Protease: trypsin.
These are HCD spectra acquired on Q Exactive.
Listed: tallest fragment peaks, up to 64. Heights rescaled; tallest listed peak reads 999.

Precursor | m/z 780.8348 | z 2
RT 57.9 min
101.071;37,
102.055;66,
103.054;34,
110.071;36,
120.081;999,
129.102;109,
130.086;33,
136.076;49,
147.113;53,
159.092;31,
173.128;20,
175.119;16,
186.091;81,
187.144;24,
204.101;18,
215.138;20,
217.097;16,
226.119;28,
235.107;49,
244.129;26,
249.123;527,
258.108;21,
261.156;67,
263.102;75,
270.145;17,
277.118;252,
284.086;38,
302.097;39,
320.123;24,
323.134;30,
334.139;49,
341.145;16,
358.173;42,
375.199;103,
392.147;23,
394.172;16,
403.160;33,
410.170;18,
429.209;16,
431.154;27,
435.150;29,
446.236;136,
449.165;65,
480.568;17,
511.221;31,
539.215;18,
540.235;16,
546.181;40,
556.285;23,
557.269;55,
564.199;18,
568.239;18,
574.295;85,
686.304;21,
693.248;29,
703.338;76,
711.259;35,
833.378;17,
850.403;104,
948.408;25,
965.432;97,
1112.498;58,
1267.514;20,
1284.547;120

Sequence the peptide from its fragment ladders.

The precursor ion (m/z 780.8348, charge 2+) has a neutral mass of 1559.655 Da.

y series, read from the C-terminus, beginning at water plus a proton (19.018):
y1 147.113: +128.095 = K
y2 261.156: +114.043 = N
y3 375.199: +114.043 = N
y4 446.236: +71.037 = A
y5 574.295: +128.059 = Q
y6 703.338: +129.043 = E
y7 850.403: +147.065 = F
y8 965.432: +115.029 = D
y9 1112.498: +147.066 = F
y11 1284.547: +172.049 = a gap (could be D + G, in either order)
From the final y ion to the whole peptide (MH+): 276.12 = a gap (could be E + F, in either order)

b ions in order from the N-terminus, measured from a proton (1.007):
b2 277.118: +276.111 = a gap (could be E + F, in either order)
b3 334.139: +57.021 = G
b4 449.165: +115.026 = D
b6 711.259: +262.094 = a gap (could be D + F, or M + M, in either order)

From these steps alone: [276.111 Da]GDFDFEQANNK.

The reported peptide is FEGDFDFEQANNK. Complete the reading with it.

Gap 276.111 -> FE (276.111)
Total: 1559.653 Da calculated, 1559.655 Da from the precursor.

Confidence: 99%
Fragment assignments: 147.113 is y1 | 261.156 is y2 | 375.199 is y3 | 446.236 is y4 | 574.295 is y5 | 703.338 is y6 | 850.403 is y7 | 965.432 is y8 | 1112.498 is y9 | 1284.547 is y11 | 277.118 is b2 | 334.139 is b3 | 449.165 is b4 | 711.259 is b6 | 129.102 is y1-H2O | 130.086 is y1-NH3 | 244.129 is y2-NH3 | 358.173 is y3-NH3 | 429.209 is y4-NH3 | 557.269 is y5-NH3 | 686.304 is y6-NH3 | 833.378 is y7-NH3 | 948.408 is y8-NH3 | 1267.514 is y11-NH3 | 431.154 is b4-H2O | 693.248 is b6-H2O | 249.123 is a2 | 235.107 is int(DF-CO) | 258.108 is int(EQ) | 263.102 is int(DF) | 284.086 is int(EGD-H2O) | 302.097 is int(EGD) | 320.123 is int(GDF) | 392.147 is int(DFE) | 410.170 is int(FDF) | 435.150 is int(GDFD) | 539.215 is int(FDFE) | 101.071 is immonium Q | 102.055 is immonium E | 120.081 is immonium F